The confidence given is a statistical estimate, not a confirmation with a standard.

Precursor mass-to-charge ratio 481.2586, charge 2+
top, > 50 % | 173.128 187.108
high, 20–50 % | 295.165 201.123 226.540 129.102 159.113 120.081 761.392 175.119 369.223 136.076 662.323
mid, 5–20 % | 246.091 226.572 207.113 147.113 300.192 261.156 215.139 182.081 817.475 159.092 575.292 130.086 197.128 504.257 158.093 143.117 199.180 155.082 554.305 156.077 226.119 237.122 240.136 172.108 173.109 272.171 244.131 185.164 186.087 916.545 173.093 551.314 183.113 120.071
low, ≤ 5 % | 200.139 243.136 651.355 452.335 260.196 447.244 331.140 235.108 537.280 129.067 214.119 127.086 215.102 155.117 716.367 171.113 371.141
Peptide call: SIVSAGWNK [99%]
Modifications: none
Formula: C43H68N12O13
Monoisotopic mass: 960.5029 Da
Intensity explained: 36%
Cleavages seen: 6 of 8
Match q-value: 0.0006
Species: Fervidobacterium changbaicum
Residues the ladder does not order: S1-I2, G6-W7
Matched peaks: y1-H2O at 129.102; y1-NH3 at 130.086; y1 at 147.113; imm W at 159.092; a2 at 173.128; b2-H2O at 183.113; b2 at 201.123; y2-NH3 at 244.131; y2 at 261.156; b3 at 300.192; y4 at 504.257; y5 at 575.292; y6 at 662.323; y7 at 761.392

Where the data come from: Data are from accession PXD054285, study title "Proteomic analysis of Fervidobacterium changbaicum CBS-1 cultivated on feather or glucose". Sample origin: Fervidobacterium changbaicum. Bead-beating protein extraction, short SDS-PAGE migration, single band excision, cysteine alkylation, trypsin digestion; Exploris 480 data-dependent acquisition, label-free spectral counting. Experimental condition: strain: CBS-1; genome: CP026721. For digestion, trypsin was used. Acquisition was done on Orbitrap Exploris 480.